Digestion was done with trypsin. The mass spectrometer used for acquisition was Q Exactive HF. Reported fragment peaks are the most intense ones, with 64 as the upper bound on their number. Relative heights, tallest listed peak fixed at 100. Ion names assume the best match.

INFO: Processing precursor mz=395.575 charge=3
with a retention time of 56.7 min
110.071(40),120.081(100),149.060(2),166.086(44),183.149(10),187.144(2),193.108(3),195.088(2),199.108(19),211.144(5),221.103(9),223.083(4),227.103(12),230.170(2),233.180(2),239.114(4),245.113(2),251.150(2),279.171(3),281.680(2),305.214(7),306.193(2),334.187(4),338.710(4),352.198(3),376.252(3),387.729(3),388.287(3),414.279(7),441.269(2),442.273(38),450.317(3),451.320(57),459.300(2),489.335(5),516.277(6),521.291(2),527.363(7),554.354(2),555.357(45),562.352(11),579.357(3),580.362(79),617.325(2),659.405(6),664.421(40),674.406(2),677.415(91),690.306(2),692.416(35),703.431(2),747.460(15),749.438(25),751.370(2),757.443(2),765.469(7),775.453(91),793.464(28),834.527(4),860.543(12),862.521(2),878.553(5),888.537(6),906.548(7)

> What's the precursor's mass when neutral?
Evaluating 3 × (m/z − 1.00728) gives 1183.703 Da.

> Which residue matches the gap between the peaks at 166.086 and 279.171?
The step is 113.085; leucine or isoleucine (L/I) has residue mass 113.084 and matches it.

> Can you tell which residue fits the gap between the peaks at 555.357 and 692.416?
Peak-to-peak difference 137.059; matches histidine (H), residue mass 137.059.

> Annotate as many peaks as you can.
166.09: y1 +F
279.17: y2 +I
442.27: b1 +(tmtpro)-H
555.36: b2 +L
692.42: b3 +H
793.46: b4 +T
906.55: b5 +L
674.41: b3-H2O
775.45: b4-H2O
888.54: b5-H2O
414.28: a1
527.36: a2
664.42: a3
765.47: a4
878.55: a5
221.10: HT-H2O internal
239.11: HT internal
251.15: LH internal
334.19: LHT-H2O internal
352.20: LHT internal
110.07: imm(H)
120.08: imm(F)
305.21: cleaved tag

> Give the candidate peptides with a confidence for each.
(tmtpro)-HLHTLIF (0.99)

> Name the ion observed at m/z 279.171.
Peak at m/z 279.171, assigned y2: the last 2 residues (IF), charge 1+.